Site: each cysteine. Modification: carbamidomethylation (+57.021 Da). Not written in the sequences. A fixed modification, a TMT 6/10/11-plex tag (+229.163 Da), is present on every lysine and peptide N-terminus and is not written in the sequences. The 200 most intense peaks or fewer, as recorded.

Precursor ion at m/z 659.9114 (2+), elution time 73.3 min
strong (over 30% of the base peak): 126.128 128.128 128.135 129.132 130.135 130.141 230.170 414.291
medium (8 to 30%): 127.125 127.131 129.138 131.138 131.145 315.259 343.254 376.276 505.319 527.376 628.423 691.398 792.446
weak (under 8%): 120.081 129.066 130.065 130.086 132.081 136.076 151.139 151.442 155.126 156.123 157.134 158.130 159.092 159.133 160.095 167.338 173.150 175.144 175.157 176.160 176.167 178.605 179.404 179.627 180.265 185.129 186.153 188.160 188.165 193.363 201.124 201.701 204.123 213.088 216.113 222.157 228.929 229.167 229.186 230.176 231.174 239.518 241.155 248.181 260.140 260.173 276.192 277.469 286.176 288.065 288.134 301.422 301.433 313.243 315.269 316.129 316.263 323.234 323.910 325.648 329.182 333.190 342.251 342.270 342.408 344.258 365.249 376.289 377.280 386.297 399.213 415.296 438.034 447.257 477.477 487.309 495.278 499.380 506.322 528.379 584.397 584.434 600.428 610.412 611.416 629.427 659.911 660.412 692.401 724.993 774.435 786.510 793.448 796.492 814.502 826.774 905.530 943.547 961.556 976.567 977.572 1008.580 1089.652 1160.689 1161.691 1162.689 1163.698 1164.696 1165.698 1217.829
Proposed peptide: LALTWEK, 99%
Modified residues: only the fixed ones | Chemical formula: C57[13C]8H105N11[15N]2O15 | Monoisotopic mass: 1317.8062 Da | Bond coverage: 6 of 6 | Order not shown by the fragments: none
Peak annotations: 126.13 -> tag reporter | 127.13 -> tag reporter | 127.13 -> tag reporter | 128.13 -> tag reporter | 128.14 -> tag reporter | 129.13 -> tag reporter | 129.14 -> tag reporter | 130.14 -> tag reporter | 130.14 -> tag reporter | 131.14 -> tag reporter | 131.15 -> tag reporter | 157.13 -> int(AL-CO) | 159.09 -> imm(W) | 160.10 -> imm(W) 13C | 185.13 -> int(AL) | 230.17 -> intact tag | 231.17 -> intact tag 13C | 260.14 -> int(TW-CO) | 286.18 -> int(ALT) | 288.13 -> int(TW) | 315.26 -> a1 | 316.13 -> int(WE) | 316.26 -> a1 13C | 343.25 -> b1 | 344.26 -> b1 13C | 376.28 -> y1 | 377.28 -> y1 13C | 386.30 -> a2 | 414.29 -> b2 | 415.30 -> b2 13C | 487.31 -> y2-H2O | 499.38 -> a3 | 505.32 -> y2 | 506.32 -> y2 13C | 527.38 -> b3 | 528.38 -> b3 13C | 600.43 -> a4 | 610.41 -> b4-H2O | 611.42 -> b4-H2O 13C | 628.42 -> b4 | 629.43 -> b4 13C | 659.91 -> precursor^2+ | 660.41 -> precursor^2+ 13C | 691.40 -> y3 | 692.40 -> y3 13C | 774.44 -> y4-H2O | 786.51 -> a5 | 792.45 -> y4 | 793.45 -> y4 13C | 796.49 -> b5-H2O | 814.50 -> b5 | 905.53 -> y5 | 943.55 -> b6 | 976.57 -> y6 | 977.57 -> y6 13C

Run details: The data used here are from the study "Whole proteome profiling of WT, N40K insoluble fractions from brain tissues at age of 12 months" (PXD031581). The analysed material came from Mus musculus. Experimental condition: run type: fraction series; material: hippocampus; time: 12 months of age; extract: RIPA-insoluble fraction (8 M urea, 2% SDS); tmt mix: wild type and N40K transgenic; fraction: 33. Peptides were generated by digestion with trypsin. Spectra from Q Exactive HF, fragmentation method HCD.